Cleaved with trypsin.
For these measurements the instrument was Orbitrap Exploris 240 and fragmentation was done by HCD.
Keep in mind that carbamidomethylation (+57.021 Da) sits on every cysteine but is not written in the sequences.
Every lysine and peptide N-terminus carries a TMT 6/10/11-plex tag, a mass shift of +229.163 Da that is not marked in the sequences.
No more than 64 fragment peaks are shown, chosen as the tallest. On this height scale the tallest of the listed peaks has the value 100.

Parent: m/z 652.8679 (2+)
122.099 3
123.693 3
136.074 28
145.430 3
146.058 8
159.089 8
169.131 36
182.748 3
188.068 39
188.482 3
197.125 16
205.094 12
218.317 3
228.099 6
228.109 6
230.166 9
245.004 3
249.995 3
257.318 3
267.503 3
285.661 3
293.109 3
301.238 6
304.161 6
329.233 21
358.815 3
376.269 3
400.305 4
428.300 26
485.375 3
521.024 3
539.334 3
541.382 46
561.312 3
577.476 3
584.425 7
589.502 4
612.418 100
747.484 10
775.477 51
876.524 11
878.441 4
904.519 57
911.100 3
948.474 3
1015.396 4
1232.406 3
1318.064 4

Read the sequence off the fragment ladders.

Precursor record: m/z 652.8679 | charge 2+ | neutral mass 1303.721 Da.

b series, read from the N-terminus, starting from a proton (1.007):
b1 329.233: +328.226 = V with the terminal +229.16
b2 428.300: +99.067 = V
b3 541.382: +113.082 = L/I
b4 612.418: +71.036 = A
b5 775.477: +163.059 = Y
b6 904.519: +129.042 = E
Going from the last b ion to the whole peptide (MH+ minus water): 382.20 = an open gap

These steps get as far as VVLAYE<gap 382.20>, leaving the gaps open. Any L could be I.

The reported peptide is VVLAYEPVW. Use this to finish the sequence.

382.20 Da is PVW, whose residues add up to 382.200.
The whole peptide comes to 1303.738 Da, against 1303.721 measured.

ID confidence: 99%
Peak labels: 136.074 = imm. Y | 159.089 = imm. W | 169.131 = internal PV-CO | 197.125 = internal PV | 205.094 = y1 | 230.166 = cleaved tag | 293.109 = internal YE | 301.238 = a1 | 304.161 = y2 | 329.233 = b1 | 400.305 = a2 | 428.300 = b2 | 541.382 = b3 | 584.425 = a4 | 612.418 = b4 | 747.484 = a5 | 775.477 = b5 | 876.524 = a6 | 904.519 = b6